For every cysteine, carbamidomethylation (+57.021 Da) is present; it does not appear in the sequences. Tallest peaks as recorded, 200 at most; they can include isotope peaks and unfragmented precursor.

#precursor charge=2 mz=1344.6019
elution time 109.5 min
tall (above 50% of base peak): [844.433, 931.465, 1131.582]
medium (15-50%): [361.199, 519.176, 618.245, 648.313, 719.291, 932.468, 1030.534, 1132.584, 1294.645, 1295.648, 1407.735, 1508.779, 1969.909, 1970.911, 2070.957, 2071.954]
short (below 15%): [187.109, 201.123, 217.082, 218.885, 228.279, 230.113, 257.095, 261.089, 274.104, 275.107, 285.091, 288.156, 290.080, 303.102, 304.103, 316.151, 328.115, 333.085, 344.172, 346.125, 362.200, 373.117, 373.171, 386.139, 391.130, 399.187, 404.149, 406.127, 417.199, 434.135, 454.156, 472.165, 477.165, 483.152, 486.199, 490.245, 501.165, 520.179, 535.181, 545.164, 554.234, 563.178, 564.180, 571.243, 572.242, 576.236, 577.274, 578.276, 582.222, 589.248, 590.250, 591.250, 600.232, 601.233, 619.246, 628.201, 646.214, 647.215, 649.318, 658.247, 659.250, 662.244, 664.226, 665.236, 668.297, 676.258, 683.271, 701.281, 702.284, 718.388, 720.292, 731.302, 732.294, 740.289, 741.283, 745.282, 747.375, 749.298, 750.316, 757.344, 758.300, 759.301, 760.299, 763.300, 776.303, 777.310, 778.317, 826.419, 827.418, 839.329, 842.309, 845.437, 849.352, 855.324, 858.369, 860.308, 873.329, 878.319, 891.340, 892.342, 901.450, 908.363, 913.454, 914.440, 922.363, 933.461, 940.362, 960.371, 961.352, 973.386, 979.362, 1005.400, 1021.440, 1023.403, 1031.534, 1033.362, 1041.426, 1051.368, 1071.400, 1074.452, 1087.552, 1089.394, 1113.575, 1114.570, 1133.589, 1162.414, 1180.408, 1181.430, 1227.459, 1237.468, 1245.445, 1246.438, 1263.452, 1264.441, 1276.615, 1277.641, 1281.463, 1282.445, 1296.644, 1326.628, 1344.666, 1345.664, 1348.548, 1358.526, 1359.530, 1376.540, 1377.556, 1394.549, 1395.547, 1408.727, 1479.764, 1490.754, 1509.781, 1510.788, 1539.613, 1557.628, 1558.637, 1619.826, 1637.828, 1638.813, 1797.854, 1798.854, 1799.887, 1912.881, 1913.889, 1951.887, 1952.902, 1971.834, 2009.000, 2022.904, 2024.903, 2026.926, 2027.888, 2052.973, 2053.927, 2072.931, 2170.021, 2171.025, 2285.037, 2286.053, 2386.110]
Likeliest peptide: (+26)-M(ox)ETDVTGDCETLYTVSPVASEWR - low, 50%; else other - low, 50%
Fragment assignments:
m/z 187.109: int(VS)
m/z 201.123: int(VT)
m/z 217.082: int(TD)
m/z 274.104: int(TGD)
m/z 275.107: a2+
m/z 285.091: b2-H2O+
m/z 288.156: int(TVS)
m/z 290.080: int(CE)
m/z 303.102: b2+
m/z 304.103: b2+ 13C
m/z 316.151: int(TDV)
m/z 328.115: int(ETD-H2O)
m/z 333.085: int(GDC)
m/z 344.172: y2-NH3+
m/z 346.125: int(ETD)
m/z 361.199: y2+
m/z 362.200: y2+ 13C
m/z 373.117: int(CET-H2O)
m/z 373.171: int(DVTG)
m/z 386.139: b3-H2O+
m/z 391.130: int(CET)
m/z 404.149: b3+
m/z 417.199: int(TDVT)
m/z 434.135: int(TGDC)
m/z 490.245: y3+
m/z 501.165: b4-H2O+
m/z 519.176: b4+
m/z 520.179: b4+ 13C
m/z 577.274: y4+
m/z 578.276: y4+ 13C
m/z 590.250: a5+
m/z 591.250: a5+ 13C
m/z 600.232: b5-H2O+
m/z 601.233: b5-H2O+ 13C
m/z 618.245: b5+
m/z 619.246: b5+ 13C
m/z 648.313: y5+
m/z 649.318: y5+ 13C
m/z 701.281: b6-H2O+
m/z 702.284: b6-H2O+ 13C
m/z 719.291: b6+
m/z 720.292: b6+ 13C
m/z 747.375: y6+
m/z 758.300: b7-H2O+
m/z 826.419: y7-H2O+
m/z 844.433: y7+
m/z 845.437: y7+ 13C
m/z 873.329: b8-H2O+
m/z 891.340: b8+
m/z 892.342: b8+ 13C
m/z 913.454: y8-H2O+
m/z 914.440: y8-NH3+
m/z 931.465: y8+
m/z 932.468: y8+ 13C
m/z 1030.534: y9+
m/z 1031.534: y9+ 13C
m/z 1033.362: b9-H2O+
m/z 1051.368: b9+
m/z 1113.575: y10-H2O+
m/z 1114.570: y10-H2O+ 13C
m/z 1131.582: y10+
m/z 1132.584: y10+ 13C
m/z 1133.589: y10+ 13C2
m/z 1162.414: b10-H2O+
m/z 1180.408: b10+
m/z 1263.452: b11-H2O+
m/z 1281.463: b11+
m/z 1294.645: y11+
m/z 1295.648: y11+ 13C
m/z 1296.644: y11+ 13C2
m/z 1376.540: b12-H2O+
m/z 1394.549: b12+
m/z 1395.547: b12+ 13C
m/z 1407.735: y12+
m/z 1408.727: y12+ 13C
m/z 1490.754: y13-H2O+
m/z 1508.779: y13+
m/z 1509.781: y13+ 13C
m/z 1510.788: y13+ 13C2
m/z 1539.613: b13-H2O+
m/z 1619.826: y14-H2O+
m/z 1637.828: y14+
m/z 1797.854: y15+
m/z 1798.854: y15+ 13C
m/z 1912.881: y16+
m/z 1913.889: y16+ 13C
m/z 1951.887: y17-H2O+
m/z 1952.902: y17-H2O+ 13C
m/z 1969.909: y17+
m/z 1970.911: y17+ 13C
m/z 2053.927: y18-NH3+
m/z 2070.957: y18+
m/z 2071.954: y18+ 13C
m/z 2170.021: y19+
m/z 2171.025: y19+ 13C
m/z 2285.037: y20+
m/z 2286.053: y20+ 13C
m/z 2386.110: y21+

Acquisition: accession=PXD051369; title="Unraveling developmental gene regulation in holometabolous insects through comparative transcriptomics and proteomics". The analysed material came from Bombyx mori. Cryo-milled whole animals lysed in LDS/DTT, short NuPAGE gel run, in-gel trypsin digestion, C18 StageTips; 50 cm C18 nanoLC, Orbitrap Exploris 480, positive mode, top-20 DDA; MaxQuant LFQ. Recorded for this sample: material: whole animal; time: egg, freshly laid (white); stage: egg. Proteolysis was carried out with trypsin. Acquisition: HCD on Orbitrap Exploris 480.